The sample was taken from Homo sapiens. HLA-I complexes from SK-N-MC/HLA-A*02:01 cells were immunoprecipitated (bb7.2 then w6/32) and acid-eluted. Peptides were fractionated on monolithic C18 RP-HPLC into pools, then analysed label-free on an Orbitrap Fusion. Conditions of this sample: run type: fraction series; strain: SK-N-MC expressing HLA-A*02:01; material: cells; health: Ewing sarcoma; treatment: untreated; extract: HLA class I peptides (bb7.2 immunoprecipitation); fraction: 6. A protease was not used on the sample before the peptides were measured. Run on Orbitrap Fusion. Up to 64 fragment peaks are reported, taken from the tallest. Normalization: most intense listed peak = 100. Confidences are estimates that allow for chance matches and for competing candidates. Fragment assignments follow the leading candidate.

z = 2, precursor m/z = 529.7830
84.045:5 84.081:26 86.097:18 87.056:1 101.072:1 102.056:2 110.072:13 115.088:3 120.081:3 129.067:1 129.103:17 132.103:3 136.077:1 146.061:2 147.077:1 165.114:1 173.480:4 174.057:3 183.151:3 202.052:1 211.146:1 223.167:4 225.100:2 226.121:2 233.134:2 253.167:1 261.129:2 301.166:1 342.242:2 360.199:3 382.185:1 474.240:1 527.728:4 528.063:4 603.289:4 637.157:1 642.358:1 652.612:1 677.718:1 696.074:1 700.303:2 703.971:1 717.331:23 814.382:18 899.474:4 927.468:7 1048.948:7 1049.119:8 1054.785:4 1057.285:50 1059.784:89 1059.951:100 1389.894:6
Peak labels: y(1) +L = 132.103; y(3) +PL = 342.242; b(2) +M(+15.99)L = 261.129; b(3) +V = 360.199; b(4) +N = 474.240; b(5) +E = 603.289; b(6) +N = 717.331; b(7) +P = 814.382; b(8) +L = 927.468; b(6)-NH3 = 700.303; a(2) = 233.134; a(8) = 899.474; E-H2O immonium = 84.045; L/I immonium = 86.097; N immonium = 87.056; E immonium = 102.056
Proposed peptide: M(+15.99)LVNENPLL - 99%
PTMs: oxidation on M1
Elemental formula: C46H79N11O15S
Precursor mass error: +3.5 ppm
Bond coverage: 7 of 8
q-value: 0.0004
Organism: Homo sapiens
Measured neutral mass: 1057.551 Da
Residues whose order the peaks leave open: M1-L2